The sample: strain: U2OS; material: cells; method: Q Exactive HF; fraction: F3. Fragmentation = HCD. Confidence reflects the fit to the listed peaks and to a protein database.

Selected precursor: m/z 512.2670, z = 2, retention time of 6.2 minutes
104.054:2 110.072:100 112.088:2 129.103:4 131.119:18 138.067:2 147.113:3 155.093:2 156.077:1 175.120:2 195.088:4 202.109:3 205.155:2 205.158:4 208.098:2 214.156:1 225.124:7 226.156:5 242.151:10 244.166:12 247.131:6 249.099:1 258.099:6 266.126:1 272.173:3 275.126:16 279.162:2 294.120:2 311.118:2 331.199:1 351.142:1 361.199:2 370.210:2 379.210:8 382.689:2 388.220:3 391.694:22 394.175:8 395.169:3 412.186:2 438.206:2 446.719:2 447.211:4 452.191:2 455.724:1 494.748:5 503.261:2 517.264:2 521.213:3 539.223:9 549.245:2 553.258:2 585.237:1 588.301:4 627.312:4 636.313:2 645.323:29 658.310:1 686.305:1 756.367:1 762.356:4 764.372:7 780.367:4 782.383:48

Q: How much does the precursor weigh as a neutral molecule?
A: The m/z less the proton mass (1.00728), all multiplied by 2, is 1022.519 Da.

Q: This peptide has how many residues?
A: 10 residues long.

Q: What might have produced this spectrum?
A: LQHGAEGSPK
Posterior probability: 99%

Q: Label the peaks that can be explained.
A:
y1: 147.11
y2: 244.17
y3: 331.20
y4: 388.22
y5: 517.26
y6: 588.30
y7: 645.32
y8: 782.38
y8^2: 391.69
y9^2: 455.72
b2: 242.15
b3: 379.21
b6: 636.31
b8: 780.37
y1-18: 129.10
y2-18: 226.16
y4-18: 370.21
y7-18: 627.31
y8-18: 764.37
y8-18^2: 382.69
y9-18^2: 446.72
y9-17^2: 447.21
b2-17: 225.12
b3-18: 361.20
b8-18: 762.36
a2: 214.16
p-18^2: 503.26
internal HG: 195.09
internal QH: 266.13
internal HGAE: 395.17
immonium H: 110.07

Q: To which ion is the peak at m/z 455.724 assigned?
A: It is y9^2 at m/z 455.724: the last 9 residues (QHGAEGSPK), charge 2+.